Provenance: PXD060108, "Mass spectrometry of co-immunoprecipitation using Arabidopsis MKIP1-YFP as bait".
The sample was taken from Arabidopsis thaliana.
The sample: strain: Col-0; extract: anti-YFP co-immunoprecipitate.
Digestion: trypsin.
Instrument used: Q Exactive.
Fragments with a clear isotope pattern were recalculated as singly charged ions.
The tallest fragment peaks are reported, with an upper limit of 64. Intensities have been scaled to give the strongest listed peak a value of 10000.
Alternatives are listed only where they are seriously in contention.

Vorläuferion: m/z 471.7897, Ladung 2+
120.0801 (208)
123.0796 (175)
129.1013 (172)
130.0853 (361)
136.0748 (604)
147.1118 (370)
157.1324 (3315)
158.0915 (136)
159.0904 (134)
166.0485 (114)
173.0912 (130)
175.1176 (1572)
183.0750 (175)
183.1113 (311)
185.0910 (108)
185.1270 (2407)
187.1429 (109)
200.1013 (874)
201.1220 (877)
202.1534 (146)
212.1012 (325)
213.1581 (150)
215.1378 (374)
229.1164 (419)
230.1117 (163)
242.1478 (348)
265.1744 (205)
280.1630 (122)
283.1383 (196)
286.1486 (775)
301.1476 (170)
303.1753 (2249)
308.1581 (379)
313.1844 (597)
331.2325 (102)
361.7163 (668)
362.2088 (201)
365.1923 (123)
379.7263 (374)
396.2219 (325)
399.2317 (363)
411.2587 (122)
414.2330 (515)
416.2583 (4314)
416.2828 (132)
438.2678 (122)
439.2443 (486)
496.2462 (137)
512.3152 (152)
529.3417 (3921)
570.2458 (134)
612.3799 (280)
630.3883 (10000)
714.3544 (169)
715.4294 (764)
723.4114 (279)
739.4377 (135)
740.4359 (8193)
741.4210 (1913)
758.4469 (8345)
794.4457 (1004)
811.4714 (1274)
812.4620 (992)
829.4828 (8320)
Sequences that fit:
1. IAQTLLQR [99%]
Precursor error: -1.0 ppm
Intensity explained: 87%
Bonds covered: 7 of 7
Annotated peaks: {"630.39": "y(5)", "758.45": "y(6)", "829.48": "y(7)", "740.44": "y(6)-18", "416.26": "y(3)", "529.34": "y(4)", "157.13": "a(2)", "185.13": "b(2)", "303.18": "y(2)", "741.42": "y(6)-17", "175.12": "y(1)", "811.47": "y(7)-18", "812.46": "y(7)-17", "200.10": "internal AQ", "286.15": "y(2)-17", "313.18": "b(3)", "414.23": "b(4)", "379.73": "y(6)(2+)", "215.14": "internal TL", "399.23": "y(3)-17", "242.15": "internal LQ", "212.10": "internal QT-18", "396.22": "b(4)-18", "612.38": "y(5)-18", "265.17": "y(4)(2+)", "283.14": "internal AQT-18", "301.15": "internal AQT", "230.11": "internal QT", "512.32": "y(4)-17", "158.09": "y(1)-17", "187.14": "internal TL-28"}